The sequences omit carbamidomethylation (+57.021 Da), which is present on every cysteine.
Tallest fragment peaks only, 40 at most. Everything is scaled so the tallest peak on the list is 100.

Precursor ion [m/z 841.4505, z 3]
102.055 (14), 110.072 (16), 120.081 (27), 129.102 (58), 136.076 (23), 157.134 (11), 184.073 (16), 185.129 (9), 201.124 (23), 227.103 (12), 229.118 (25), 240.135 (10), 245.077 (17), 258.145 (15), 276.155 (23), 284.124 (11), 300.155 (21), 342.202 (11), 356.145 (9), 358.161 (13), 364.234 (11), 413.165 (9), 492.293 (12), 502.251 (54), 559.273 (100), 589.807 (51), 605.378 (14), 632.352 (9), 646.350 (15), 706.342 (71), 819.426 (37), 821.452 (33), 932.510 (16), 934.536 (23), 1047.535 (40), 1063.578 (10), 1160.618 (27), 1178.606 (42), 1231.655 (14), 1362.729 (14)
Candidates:
- ILHQLTDIEDLAIDILFGPEEK, probability 99%
Chemical formula: C115H184N26O37 | Calculated monoisotopic mass: 2521.3316 Da | Error: -0.8 ppm | Matched intensity: 94% | Cleavages seen: 16 of 21 | Protein: Glutathione transferase (A0A1I8H018) | Residues: 93-114 | Protein's organism: Macrostomum lignano | Neutral mass: 2521.330 Da | Residues the ladder does not order: I1-H3, T6-D7, P19-E20, E21-K22
Fragment ions: 102.055 imm E; 110.072 imm H; 120.081 imm F; 129.102 y1-H2O; 157.134 int. LA-CO; 185.129 int. LA; 201.124 int. DI-CO; 227.103 int. PE; 229.118 int. DI; 245.077 int. ED; 258.145 y2-H2O; 276.155 y2; 284.124 int. GPE; 300.155 int. DLA; 342.202 int. IDI; 356.145 int. PEE; 358.161 int. DIE; 364.234 b3; 413.165 int. GPEE; 492.293 b4; 502.251 y4; 559.273 y5; 589.807 b10²⁺; 605.378 b5; 646.350 b11²⁺; 706.342 y6; 819.426 y7; 821.452 b7; 932.510 y8; 934.536 b8; 1047.535 y9; 1063.578 b9; 1160.618 y10; 1178.606 b10; 1231.655 y11; 1362.729 b12

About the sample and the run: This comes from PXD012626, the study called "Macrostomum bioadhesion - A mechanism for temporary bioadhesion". Sample: Macrostomum lignano. The sample: strain: DV1. Proteins were cut into peptides with trypsin. These are HCD spectra acquired on Q Exactive.